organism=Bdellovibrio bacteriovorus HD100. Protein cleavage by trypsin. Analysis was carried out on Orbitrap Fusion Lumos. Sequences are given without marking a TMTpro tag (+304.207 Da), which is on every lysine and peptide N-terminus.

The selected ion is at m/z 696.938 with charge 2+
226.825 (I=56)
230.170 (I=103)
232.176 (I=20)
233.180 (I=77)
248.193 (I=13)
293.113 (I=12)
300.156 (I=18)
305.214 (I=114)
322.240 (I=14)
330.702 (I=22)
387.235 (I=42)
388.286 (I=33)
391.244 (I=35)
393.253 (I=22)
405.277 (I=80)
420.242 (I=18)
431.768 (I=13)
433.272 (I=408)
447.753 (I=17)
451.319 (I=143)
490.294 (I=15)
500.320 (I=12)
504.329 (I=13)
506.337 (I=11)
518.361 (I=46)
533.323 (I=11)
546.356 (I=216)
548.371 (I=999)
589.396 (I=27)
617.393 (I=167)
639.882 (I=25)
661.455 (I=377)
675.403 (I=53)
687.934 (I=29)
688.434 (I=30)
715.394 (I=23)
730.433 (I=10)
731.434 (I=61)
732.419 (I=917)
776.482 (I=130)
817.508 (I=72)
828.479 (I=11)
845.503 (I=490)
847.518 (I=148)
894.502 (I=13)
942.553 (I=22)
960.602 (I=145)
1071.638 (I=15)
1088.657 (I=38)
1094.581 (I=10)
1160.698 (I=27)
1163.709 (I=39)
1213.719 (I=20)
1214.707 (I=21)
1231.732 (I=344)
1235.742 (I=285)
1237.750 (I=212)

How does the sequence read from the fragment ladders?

Taking the precursor at m/z 696.938 with its charge of 2+, we get a neutral mass of 1391.861 Da.

For the y series, read from the C-terminus and start from water plus a proton (19.018):
y1 451.319: +432.301 = K(+304.21)
y2 548.371: +97.052 = P
y3 661.455: +113.084 = L/I
y4 776.482: +115.027 = D
y5 847.518: +71.036 = A
y6 960.602: +113.084 = L/I
Remainder from the last y ion to MH+: 432.27 = Q with the terminal +304.21

b series, read from the N-terminus, starting from a proton (1.007):
b1 433.272: +432.265 = Q with the terminal +304.21
b2 546.356: +113.084 = L/I
b3 617.393: +71.037 = A
b4 732.419: +115.026 = D
b5 845.503: +113.084 = L/I
b6 942.553: +97.050 = P
From the final b ion to the full peptide (MH+, water subtracted): 432.31 = K(+304.21)

The match is the peptide QLADLPK. Its calculated mass is 1391.863 Da. The masses do not tell L from I, so that choice is not read from the ladders.

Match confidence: secure
Peak identities: LAD internal at 300.16; tag ion at 305.21; a1 at 405.28; b1 at 433.27; y1 at 451.32; a2 at 518.36; b2 at 546.36; y2 at 548.37; a3 at 589.40; b3 at 617.39; y3 at 661.46; precursor-H2O^2+ at 687.93; precursor-H2O^2+ 13C at 688.43; b4-NH3 at 715.39; b4 at 732.42; y4 at 776.48; a5 at 817.51; b5-NH3 at 828.48; b5 at 845.50; y5 at 847.52; b6 at 942.55; y6 at 960.60